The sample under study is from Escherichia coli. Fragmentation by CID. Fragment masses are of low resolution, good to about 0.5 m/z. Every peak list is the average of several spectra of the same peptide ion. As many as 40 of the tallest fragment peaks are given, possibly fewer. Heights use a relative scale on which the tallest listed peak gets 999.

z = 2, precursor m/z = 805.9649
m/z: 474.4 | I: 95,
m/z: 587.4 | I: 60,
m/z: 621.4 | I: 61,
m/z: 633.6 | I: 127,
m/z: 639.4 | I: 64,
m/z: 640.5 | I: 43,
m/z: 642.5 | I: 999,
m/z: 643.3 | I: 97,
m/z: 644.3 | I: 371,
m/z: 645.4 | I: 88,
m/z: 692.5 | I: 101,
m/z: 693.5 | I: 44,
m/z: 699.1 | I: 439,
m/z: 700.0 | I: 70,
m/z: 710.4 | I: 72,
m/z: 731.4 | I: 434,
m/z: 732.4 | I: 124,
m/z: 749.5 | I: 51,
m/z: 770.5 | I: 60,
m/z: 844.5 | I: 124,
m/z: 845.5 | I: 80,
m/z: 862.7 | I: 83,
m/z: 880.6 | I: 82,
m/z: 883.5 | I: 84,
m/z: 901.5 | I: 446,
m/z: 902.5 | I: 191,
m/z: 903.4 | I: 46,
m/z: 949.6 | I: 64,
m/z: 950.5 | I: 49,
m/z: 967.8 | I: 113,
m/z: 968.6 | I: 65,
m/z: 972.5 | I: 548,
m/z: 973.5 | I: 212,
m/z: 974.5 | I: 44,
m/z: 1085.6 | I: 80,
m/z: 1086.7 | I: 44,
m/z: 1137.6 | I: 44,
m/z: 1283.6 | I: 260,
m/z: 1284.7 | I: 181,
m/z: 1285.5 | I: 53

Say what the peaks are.
474.4 y4 | 587.4 y5 +L | 644.3 y6 +G | 731.4 y7 +S | 844.5 y8 +L | 901.5 y9 +G | 972.5 y10 +A | 1085.6 y11 +I | 1283.6 y13 +PT | 642.5 y13 2+ | 699.1 y14 2+ +L | 639.4 b6 | 710.4 b7 +A | 880.6 b9 +GL | 1137.6 b12 +SGL | 883.5 y9-H2O | 633.6 y13-H2O 2+ | 621.4 b6-H2O | 692.5 b7-H2O | 749.5 b8-H2O | 862.7 b9-H2O | 949.6 b10-H2O | 645.4 y6 iso1 | 693.5 b7-H2O iso1 | 732.4 y7 iso1 | 845.5 y8 iso1 | 902.5 y9 iso1 | 950.5 b10-H2O iso1 | 973.5 y10 iso1 | 1086.7 y11 iso1 | 1284.7 y13 iso1

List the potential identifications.
TLLPTIAGLSGLNNAR
Reliability: 0.99

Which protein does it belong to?
Inner membrane protein YqjA (yqjA, P0AA63), residues 137 to 152.

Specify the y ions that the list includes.
y4, y5, y6, y7, y8, y9, y10, y11, y13 and y14.

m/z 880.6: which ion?
m/z 880.6: b9, the first 9 residues (TLLPTIAGL), charge 1+.